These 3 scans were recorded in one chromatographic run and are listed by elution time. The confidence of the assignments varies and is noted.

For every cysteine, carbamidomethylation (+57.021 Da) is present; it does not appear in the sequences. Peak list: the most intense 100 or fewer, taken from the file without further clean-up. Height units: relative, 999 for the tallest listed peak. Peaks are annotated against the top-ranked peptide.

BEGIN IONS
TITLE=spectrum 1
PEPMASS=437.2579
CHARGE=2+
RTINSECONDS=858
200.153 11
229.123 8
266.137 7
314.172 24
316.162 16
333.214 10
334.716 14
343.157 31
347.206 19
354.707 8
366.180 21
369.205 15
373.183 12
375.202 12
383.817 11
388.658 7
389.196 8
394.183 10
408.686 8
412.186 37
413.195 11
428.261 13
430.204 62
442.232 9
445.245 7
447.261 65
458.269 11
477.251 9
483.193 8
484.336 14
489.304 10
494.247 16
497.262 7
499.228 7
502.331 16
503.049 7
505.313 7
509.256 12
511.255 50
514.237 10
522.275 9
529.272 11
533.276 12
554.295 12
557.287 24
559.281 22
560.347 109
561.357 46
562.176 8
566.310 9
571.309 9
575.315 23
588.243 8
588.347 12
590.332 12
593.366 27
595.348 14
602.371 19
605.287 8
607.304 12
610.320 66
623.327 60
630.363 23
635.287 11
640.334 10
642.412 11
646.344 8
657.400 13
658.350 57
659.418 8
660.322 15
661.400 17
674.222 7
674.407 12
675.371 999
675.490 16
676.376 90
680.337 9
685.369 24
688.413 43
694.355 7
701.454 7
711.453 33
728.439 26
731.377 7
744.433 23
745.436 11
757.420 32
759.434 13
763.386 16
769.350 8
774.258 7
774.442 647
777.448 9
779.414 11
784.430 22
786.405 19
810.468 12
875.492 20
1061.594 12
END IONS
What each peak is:
  314.17 b3
  333.21 y3
  428.26 precursor-H2O^2
  442.23 internal VDLN
  447.26 y4
  560.35 y5
  610.32 b6-H2O
  658.35 y6-NH3
  675.37 y6
  676.38 y6 13C
  757.42 y7-NH3
  774.44 y7
Suggested sequence: VVDLNSVK
Match confidence: 99%
Calculated monoisotopic mass: 872.4967 Da; Bonds covered: 5 of 7; Neutral mass: 872.501 Da

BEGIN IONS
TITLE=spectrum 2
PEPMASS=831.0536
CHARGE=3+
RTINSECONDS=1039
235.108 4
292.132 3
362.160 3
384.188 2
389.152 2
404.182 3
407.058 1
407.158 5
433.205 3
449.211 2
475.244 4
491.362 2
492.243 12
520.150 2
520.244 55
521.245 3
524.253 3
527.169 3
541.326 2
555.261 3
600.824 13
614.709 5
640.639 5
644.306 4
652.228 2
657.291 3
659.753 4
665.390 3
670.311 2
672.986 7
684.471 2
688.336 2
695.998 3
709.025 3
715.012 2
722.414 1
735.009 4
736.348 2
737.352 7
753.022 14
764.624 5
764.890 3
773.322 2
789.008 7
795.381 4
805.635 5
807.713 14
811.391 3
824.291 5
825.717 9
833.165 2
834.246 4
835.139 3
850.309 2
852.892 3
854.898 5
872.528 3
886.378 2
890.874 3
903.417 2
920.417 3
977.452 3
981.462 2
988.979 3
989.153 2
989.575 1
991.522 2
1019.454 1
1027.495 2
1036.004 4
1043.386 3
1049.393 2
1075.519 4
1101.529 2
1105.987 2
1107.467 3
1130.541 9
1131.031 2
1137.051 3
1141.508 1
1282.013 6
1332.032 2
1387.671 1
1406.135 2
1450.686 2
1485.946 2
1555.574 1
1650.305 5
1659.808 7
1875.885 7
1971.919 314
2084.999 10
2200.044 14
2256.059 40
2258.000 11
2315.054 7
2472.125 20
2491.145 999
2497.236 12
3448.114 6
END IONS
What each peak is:
  235.11 b2
  292.13 b3
  384.19 internal PATN
  389.15 b4-H2O
  404.18 y3
  407.16 b4
  492.24 a5
  520.24 b5
  521.25 b5 13C
  670.31 b7-H2O
  688.34 b7
  737.35 y13^2
  753.02 y21^3
  886.38 b9-NH3
  903.42 b9
  977.45 y18-H2O^2
  1971.92 y18
  2085.00 y19
  2200.04 y20
  2491.15 precursor
Suggested sequence: AYGDLPATNDASDNRPTQSLNDR
Match confidence: 60%
Neutral mass: 2490.139 Da

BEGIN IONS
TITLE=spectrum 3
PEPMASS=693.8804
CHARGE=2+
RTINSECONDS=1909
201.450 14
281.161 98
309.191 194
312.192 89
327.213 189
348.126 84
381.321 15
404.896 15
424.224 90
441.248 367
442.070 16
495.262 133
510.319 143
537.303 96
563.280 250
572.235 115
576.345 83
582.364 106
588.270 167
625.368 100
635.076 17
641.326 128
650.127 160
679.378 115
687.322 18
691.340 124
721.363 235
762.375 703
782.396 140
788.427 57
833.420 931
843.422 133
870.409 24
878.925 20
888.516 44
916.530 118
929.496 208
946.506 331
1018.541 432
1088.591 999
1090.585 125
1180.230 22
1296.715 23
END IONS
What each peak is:
  281.16 b3-H2O
  424.22 b5-NH3
  441.25 b5
  537.30 b6-NH3
  625.37 b7
  679.38 b8-NH3
  691.34 y6
  762.38 y7
  833.42 y8
  929.50 y9-NH3
  946.51 y9
  1088.59 y11
Suggested sequence: NAIAAIAAMDQAVK
Match confidence: 90%
Calculated monoisotopic mass: 1385.7337 Da; Bonds covered: 5 of 13; Neutral mass: 1385.746 Da

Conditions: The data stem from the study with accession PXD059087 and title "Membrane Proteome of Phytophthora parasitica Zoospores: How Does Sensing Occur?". The sample originates from Phytophthora nicotianae. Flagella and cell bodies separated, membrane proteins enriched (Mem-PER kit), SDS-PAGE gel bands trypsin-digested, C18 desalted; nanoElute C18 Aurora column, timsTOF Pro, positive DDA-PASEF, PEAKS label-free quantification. The sample: material: zoospore flagella membrane fraction; time: zoospore stage; medium: V8 liquid medium, then 2% water agar for 7 days, zoospores released in water; extract: membrane-enriched (Mem-PER), SDS-PAGE gel band in-gel tryptic digest. The protease here was trypsin. These spectra were measured on timsTOF Pro.